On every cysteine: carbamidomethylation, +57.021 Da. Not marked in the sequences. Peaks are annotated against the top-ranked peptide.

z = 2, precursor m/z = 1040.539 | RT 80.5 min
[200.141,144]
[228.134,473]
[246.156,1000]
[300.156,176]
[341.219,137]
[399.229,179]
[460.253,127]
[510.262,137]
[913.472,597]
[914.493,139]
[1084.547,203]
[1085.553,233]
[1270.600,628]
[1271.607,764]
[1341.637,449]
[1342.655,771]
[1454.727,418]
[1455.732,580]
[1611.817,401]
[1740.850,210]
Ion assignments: y2 at 246.156 | y12 13C at 1271.607 | y12 at 1270.600 | y8 at 913.472 | y14 13C at 1455.732 | b2 at 228.134 | y13 at 1341.637 | y14 at 1454.727 | y10 13C at 1085.553 | y10 at 1084.547 | LEG internal at 300.156 | a2 at 200.141 | b5-NH3 at 510.262 | b3 at 341.219 | y4 at 460.253
Interpretation: QVLEGVIAGEGNPQEVVDAR
Certainty: 90%
Also possible: none
PTMs: none
Chemical formula: C88H146N26O32
Calculated monoisotopic mass: 2079.0596 Da
Matched intensity: 78%
Backbone bonds with an ion: 9 of 19
Protein match: Aspartyl/glutamyl-tRNA(Asn/Gln) amidotransferase subunit B (gatB, A0AAJ5VEL0)
Measured neutral mass: 2079.063 Da

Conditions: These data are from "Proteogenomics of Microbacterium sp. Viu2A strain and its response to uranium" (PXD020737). Taxon: Microbacterium sp. Conditions of this sample: strain: Viu2A. Proteolysis: trypsin. For these measurements the instrument was Q Exactive HF.